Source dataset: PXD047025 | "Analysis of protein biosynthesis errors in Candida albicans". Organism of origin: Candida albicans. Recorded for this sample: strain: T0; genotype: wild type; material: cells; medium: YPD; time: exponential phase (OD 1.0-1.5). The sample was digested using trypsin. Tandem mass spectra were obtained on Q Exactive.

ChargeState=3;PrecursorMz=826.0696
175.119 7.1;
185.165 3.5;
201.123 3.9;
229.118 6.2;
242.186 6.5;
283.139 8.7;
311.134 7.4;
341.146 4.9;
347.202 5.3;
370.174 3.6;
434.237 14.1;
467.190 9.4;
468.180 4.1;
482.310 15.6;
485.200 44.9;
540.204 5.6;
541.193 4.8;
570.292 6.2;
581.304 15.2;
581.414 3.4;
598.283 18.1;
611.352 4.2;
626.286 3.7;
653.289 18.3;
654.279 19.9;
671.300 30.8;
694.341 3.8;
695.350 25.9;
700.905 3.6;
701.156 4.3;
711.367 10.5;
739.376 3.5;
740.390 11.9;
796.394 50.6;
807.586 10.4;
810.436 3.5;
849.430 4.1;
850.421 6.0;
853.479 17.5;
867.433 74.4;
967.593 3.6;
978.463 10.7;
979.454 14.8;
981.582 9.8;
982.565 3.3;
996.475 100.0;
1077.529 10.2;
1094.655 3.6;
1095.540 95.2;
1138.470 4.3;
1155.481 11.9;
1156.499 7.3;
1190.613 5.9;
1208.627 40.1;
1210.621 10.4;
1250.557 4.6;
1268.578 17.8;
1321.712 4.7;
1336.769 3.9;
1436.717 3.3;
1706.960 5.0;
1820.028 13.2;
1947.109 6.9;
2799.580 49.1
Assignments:
175.12: y1 +R
347.20: y3 +TA
434.24: y4 +S
581.30: y5 +F
695.35: y6 +N
796.39: y7 +T
867.43: y8 +A
996.48: y9 +E
1095.54: y10 +V
1208.63: y11 +I
1321.71: y12 +I
671.30: b6
1155.48: b11
1268.58: b12 +I
849.43: y8-H2O
978.46: y9-H2O
979.45: y9-NH3
1077.53: y10-H2O
1190.61: y11-H2O
311.13: b3-H2O
540.20: b5-H2O
541.19: b5-NH3
653.29: b6-H2O
654.28: b6-NH3
1138.47: b11-NH3
1250.56: b12-H2O
201.12: int. DI-CO
229.12: int. DI
283.14: int. PAN
370.17: int. PANS
485.20: int. PANSD
598.28: int. PANSDI
Interpretation: EAQDNLPANSDIIVEATNFSTAR [0.99]
Modified residues: none; Molecular formula: C104H166N30O40; Error: -0.3 ppm; Bonds covered: 12 of 22; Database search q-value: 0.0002; Taxon: Candida albicans